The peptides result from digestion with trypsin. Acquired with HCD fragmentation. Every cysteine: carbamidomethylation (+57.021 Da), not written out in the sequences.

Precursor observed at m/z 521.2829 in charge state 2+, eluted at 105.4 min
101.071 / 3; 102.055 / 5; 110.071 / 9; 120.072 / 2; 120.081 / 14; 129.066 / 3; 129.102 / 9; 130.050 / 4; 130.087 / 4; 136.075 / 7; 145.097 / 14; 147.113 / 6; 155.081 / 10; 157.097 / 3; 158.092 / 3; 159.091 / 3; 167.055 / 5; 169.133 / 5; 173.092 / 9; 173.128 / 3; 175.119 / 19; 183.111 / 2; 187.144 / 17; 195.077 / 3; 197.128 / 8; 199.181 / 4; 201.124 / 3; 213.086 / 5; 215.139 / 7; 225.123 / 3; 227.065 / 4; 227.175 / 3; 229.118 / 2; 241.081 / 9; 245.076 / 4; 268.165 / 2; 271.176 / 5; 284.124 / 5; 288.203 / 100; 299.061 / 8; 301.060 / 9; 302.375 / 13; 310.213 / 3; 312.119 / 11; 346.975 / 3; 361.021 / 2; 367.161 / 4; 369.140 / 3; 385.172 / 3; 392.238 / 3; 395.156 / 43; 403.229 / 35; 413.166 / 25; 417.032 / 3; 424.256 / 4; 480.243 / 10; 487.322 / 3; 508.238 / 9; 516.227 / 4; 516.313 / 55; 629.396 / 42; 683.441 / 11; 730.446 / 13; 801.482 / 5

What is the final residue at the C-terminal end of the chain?
R, arginine.

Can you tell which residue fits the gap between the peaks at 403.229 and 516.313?
A difference of 113.084 is observed; it matches leucine or isoleucine (L/I), residue mass 113.084.

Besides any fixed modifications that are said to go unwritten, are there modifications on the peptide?
Yes, the peptide is modified: cyclisation to pyroglutamate on the N-terminus.

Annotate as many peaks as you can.
101.07 → imm(Q)
102.06 → imm(E)
145.10 → int(AT-CO)
155.08 → int(AT-H2O)
158.09 → y1-NH3
173.09 → int(AT)
175.12 → y1
187.14 → int(TL-CO)
197.13 → int(TL-H2O)
199.18 → int(LL-CO)
201.12 → int(LD-CO)
213.09 → a2
215.14 → int(TL)
227.18 → int(LL)
229.12 → int(LD)
241.08 → b2
271.18 → y2-NH3
284.12 → a3
288.20 → y2
312.12 → b3
385.17 → a4
392.24 → y7-H2O^2
395.16 → b4-H2O
403.23 → y3
413.17 → b4
508.24 → b5-H2O
516.31 → y4
629.40 → y5
730.45 → y6
801.48 → y7

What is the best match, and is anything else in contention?
(-17.03)-QEATLLDLR
Match confidence: very high

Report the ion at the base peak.
The signal at m/z 288.203 corresponds to y2, namely the last 2 residues (LR), charge 1+.

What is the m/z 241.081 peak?
m/z 241.081: b2, the first 2 residues (QE), charge 1+.

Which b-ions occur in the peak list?
b2, b3 and b4.